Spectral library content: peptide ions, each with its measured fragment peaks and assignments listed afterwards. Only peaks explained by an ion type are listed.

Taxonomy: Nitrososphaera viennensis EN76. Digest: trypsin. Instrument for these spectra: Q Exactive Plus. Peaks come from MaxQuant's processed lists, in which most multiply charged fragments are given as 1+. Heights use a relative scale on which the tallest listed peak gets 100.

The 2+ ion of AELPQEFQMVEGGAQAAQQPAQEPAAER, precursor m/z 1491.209
- 226.119 (9) int(PQ)
- 304.160 (3) y2+
- 355.161 (16) int(PQE)
- 375.197 (3) y3+
- 502.228 (5) int(PQEF)
- 543.288 (55) y5+
- 630.285 (14) int(PQEFQ)
- 672.329 (18) y6+
- 761.328 (5) int(PQEFQM)
- 800.390 (10) y7+
- 815.389 (7) b7+
- 943.443 (8) b8+
- 968.480 (100) y9+
- 1074.492 (7) b9+
- 1079.499 (3) y10-NH3+
- 1096.547 (19) y10+
- 1173.568 (10) b10+
- 1224.601 (13) y11+
- 1295.628 (25) y12+
- 1366.676 (18) y13+
- 1487.705 (2) b14+
- 1494.733 (14) y14+
- 1565.783 (2) y15+
- 1615.765 (2) b15+
- 1622.797 (7) y16+
- 1679.815 (48) y17+
- 1791.822 (2) y18-NH3+
- 1808.861 (32) y18+
- 1907.914 (19) y19+
- 2038.974 (24) y20+
- 2150.014 (3) y21-NH3+
- 2314.056 (8) y22+
ID confidence: 99%

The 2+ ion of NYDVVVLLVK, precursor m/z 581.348
- 86.097 (17) L/I immonium
- 87.056 (6) a1+
- 88.040 (45) D immonium
- 129.102 (5) y1-H2O+
- 136.076 (55) Y immonium
- 147.112 (14) y1+
- 215.102 (3) int(DV)
- 246.181 (14) y2+
- 250.119 (100) a2+
- 261.088 (8) b2-NH3+
- 278.113 (40) b2+
- 312.228 (13) int(VVL)
- 314.170 (6) int(DVV)
- 326.243 (10) int(VLL)
- 359.264 (13) y3+
- 393.140 (25) b3+
- 411.296 (3) int(VVVL)
- 413.241 (24) int(DVVV)
- 425.311 (3) int(VVLL)
- 472.350 (11) y4+
- 571.416 (16) y5+
- 670.488 (27) y6+
- 769.550 (19) y7+
- 884.584 (35) y8+
ID confidence: 99%

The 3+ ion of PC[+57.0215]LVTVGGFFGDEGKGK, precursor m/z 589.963
- 129.102 (41) y1-H2O+
- 173.129 (8) int(VT-CO)
- 177.102 (11) int(GF-CO)
- 186.124 (18) y2-H2O+
- 201.124 (6) int(VT)
- 204.134 (15) y2+
- 205.097 (7) int(GF)
- 230.096 (7) a2+
- 258.090 (32) b2+
- 262.118 (7) int(GGF)
- 332.229 (6) y3+
- 371.177 (48) b3+
- 389.251 (16) y4+
- 470.243 (29) b4+
- 500.283 (7) y5-H2O+
- 518.294 (27) y5+
- 553.281 (25) b5-H2O+
- 571.290 (30) b5+
- 633.320 (13) y6+
- 652.345 (9) b6-H2O+
- 672.331 (10) y7-H2O+
- 690.339 (100) y7+
- 727.382 (13) b7+
- 766.391 (24) b8-H2O+
- 784.405 (14) b8+
- 837.410 (88) y8+
- 903.478 (5) a9+
- 931.469 (6) b9+
- 984.475 (6) y9+
- 1098.523 (33) y11+
ID confidence: 99%

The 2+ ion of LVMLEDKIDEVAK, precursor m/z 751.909
- 129.102 (76) y1-H2O+
- 130.086 (31) y1-NH3+
- 147.113 (65) y1+
- 185.165 (100) a2+
- 200.140 (6) y2-H2O+
- 213.160 (89) b2+
- 217.138 (15) int(ML-CO)
- 218.150 (38) y2+
- 245.131 (6) int(ML)
- 344.198 (31) b3+
- 561.285 (10) y5+
- 645.831 (7) y11++
- 917.494 (7) y8+
- 1046.537 (28) y9+
- 1057.548 (7) b9+
- 1159.619 (15) y10+
- 1290.650 (17) y11+
ID confidence: 99%

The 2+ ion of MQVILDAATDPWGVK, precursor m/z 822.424
- 129.102 (9) y1-H2O+
- 147.113 (5) y1+
- 185.164 (2) int(VI-CO)
- 213.159 (3) int(VI)
- 243.080 (11) b2-NH3+
- 260.106 (100) b2+
- 303.203 (3) y3+
- 341.221 (2) int(QVI)
- 359.174 (62) b3+
- 444.263 (4) a4+
- 472.256 (8) b4+
- 586.335 (61) y5+
- 802.413 (4) y7+
- 873.446 (8) y8+
- 944.480 (15) y9+
- 1059.507 (26) y10+
- 1172.597 (33) y11+
- 1285.685 (22) y12+
- 1384.728 (2) y13+
ID confidence: 99%

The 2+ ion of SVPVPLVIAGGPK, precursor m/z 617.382
- 86.097 (3) L/I immonium
- 159.113 (29) a2+
- 169.133 (50) int(VP-CO)
- 183.149 (10) int(PL-CO)
- 187.108 (8) b2+
- 197.128 (30) int(VP)
- 211.144 (11) int(PL)
- 284.160 (7) b3+
- 301.187 (2) y3+
- 310.212 (4) int(VPL)
- 358.209 (3) y4+
- 429.246 (4) y5+
- 542.332 (7) y6+
- 641.396 (15) y7+
- 754.481 (5) y8+
- 851.534 (100) y9+
- 950.604 (2) y10+
- 1047.655 (17) y11+
ID confidence: 99%